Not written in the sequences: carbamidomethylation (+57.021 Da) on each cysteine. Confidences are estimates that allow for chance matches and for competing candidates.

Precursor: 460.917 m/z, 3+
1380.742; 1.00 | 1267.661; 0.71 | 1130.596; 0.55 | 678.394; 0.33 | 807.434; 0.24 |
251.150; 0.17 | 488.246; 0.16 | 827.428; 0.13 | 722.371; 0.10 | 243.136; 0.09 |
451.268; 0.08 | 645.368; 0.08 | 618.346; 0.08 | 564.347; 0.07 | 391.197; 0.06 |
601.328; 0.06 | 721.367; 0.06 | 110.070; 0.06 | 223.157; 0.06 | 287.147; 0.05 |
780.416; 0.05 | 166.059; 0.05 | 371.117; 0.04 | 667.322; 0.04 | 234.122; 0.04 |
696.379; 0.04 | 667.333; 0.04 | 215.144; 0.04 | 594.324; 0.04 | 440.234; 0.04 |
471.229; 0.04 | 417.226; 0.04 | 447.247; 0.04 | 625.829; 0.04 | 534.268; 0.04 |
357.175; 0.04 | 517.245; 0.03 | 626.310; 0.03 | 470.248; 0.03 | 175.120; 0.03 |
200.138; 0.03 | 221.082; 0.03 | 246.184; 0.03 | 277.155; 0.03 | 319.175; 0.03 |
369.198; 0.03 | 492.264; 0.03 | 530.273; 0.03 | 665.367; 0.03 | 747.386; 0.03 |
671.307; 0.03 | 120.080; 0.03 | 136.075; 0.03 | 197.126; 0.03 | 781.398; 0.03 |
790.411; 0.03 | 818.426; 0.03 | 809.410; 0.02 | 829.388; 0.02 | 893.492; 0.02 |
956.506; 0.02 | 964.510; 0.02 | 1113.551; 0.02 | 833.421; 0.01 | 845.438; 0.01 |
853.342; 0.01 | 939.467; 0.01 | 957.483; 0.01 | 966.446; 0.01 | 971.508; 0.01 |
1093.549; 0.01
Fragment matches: 175.120 y1; 391.197 y3; 488.246 y4; 601.328 y5; 827.428 y7; 492.264 y8^2; 1130.596 y9; 1267.661 y10; 251.150 b2; 780.416 b6; 893.492 b7; 447.247 b7^2; 471.229 y4-NH3; 357.175 y6-NH3^2; 809.410 y7-H2O; 1113.551 y9-NH3; 625.829 y10-NH3^2; 223.157 a2; 1380.742 precursor; 243.136 int(EL); 530.273 int(FRPE); 110.070 imm. H; 120.080 imm. F
Candidate peptides: {"IHFRPELPSER": "99%"}
Elemental formula: C62H97N19O17
Matched intensity: 61%
Backbone bonds with an ion: 8 of 10
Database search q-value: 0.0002
Neutral mass: 1379.729 Da
Order taken from the database: P5-E6, S9-E10

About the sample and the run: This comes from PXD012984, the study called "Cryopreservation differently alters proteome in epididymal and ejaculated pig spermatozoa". Sample: Sus scrofa domesticus. Proteolysis was carried out with trypsin. The data come from TripleTOF 5600.